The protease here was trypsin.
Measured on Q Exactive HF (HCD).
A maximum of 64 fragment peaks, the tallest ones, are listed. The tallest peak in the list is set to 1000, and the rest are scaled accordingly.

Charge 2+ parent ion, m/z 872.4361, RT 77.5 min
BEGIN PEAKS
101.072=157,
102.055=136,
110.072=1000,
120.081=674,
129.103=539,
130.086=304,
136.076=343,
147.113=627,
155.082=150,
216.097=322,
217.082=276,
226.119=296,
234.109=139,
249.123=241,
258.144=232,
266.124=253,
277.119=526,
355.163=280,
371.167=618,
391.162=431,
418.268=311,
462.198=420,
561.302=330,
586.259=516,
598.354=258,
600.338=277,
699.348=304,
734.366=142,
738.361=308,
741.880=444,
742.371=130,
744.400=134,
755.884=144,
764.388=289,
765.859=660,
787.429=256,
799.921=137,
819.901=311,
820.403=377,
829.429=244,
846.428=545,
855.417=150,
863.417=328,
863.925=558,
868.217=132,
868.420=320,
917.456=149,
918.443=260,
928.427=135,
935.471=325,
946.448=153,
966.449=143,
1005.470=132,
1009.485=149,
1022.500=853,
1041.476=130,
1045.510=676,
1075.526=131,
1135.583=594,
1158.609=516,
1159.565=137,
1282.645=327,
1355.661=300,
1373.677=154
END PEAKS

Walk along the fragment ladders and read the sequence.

With a charge of 2+, the precursor at m/z 872.4361 amounts to 1742.858 Da as a neutral molecule.

Beginning at water plus a proton (19.018), read the y ions from the C-terminus:
y2 234.109: +215.091 = a gap that could be N + T, or Q + S
y3 371.167: +137.058 = H
y5 586.259: +215.092 = a gap that could be N + T, or Q + S
y6 699.348: +113.089 = L/I
y8 935.471: +236.123 = a gap that could be H + V
y9 1022.500: +87.029 = S
y10 1135.583: +113.083 = L/I
y11 1282.645: +147.062 = F
Beyond the last y ion, up to the whole peptide (MH+): 461.22 = an unread stretch

b-ion series, N-terminus onward, starting at 1.007 (a proton):
b2 277.119: +276.112 = a gap that could be E + F
b3 391.162: +114.043 = N
b4 462.198: +71.036 = A
b ion 946.448: +484.250 = an unread stretch
b ion 1045.510: +99.062 = V
b ion 1158.609: +113.099 = L/I

b 946.448 plus y 935.471 differs from the neutral mass plus two protons by 137.05 = H

Partial sequence: (276.112 Da)NAFLSHVL(215.092 Da)H(215.091 Da). Read L as L or I.

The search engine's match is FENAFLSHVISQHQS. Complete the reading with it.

276.112 = FE (calculated 276.111)
215.092 = SQ (calculated 215.091)
215.091 = QS (calculated 215.091)
Whole peptide: calculated 1742.838 Da, measured 1742.858.

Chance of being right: 90%
Interpreted peaks:
101.072  Imm-Q
102.055  Imm-E
110.072  Imm-H
120.081  Imm-F
216.097  y2-H2O
217.082  y2-NH3
234.109  y2
249.123  a2
266.124  int. QH
277.119  b2
371.167  y3
391.162  b3
462.198  b4
586.259  y5
699.348  y6
734.366  y13^2+
755.884  b13^2+
819.901  b14^2+
820.403  b14^2+ 13C
863.417  p-H2O^2+
863.925  p-NH3^2+
917.456  y8-H2O
918.443  y8-NH3
928.427  b8-H2O
935.471  y8
946.448  b8
1005.470  y9-NH3
1022.500  y9
1045.510  b9
1135.583  y10
1158.609  b10
1282.645  y11
1355.661  b12-H2O
1373.677  b12